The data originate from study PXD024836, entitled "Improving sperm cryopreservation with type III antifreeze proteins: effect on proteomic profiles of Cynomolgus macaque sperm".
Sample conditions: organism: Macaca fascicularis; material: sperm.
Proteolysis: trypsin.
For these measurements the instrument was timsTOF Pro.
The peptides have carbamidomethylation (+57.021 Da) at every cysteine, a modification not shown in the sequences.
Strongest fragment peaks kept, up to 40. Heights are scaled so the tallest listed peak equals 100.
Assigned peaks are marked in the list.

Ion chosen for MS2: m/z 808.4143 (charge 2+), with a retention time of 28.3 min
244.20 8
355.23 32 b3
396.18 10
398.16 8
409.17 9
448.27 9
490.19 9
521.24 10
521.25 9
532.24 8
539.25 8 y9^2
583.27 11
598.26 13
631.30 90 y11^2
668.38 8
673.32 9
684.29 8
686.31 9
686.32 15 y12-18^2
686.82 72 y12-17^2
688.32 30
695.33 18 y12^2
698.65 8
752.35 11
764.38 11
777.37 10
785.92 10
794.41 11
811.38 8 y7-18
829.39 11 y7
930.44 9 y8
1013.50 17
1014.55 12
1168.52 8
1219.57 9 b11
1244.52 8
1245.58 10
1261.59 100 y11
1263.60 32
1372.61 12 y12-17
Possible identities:
1) LIQPSFTSDTEHLK (0.90)
Mods: none
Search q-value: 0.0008
Neutral mass: 1614.814 Da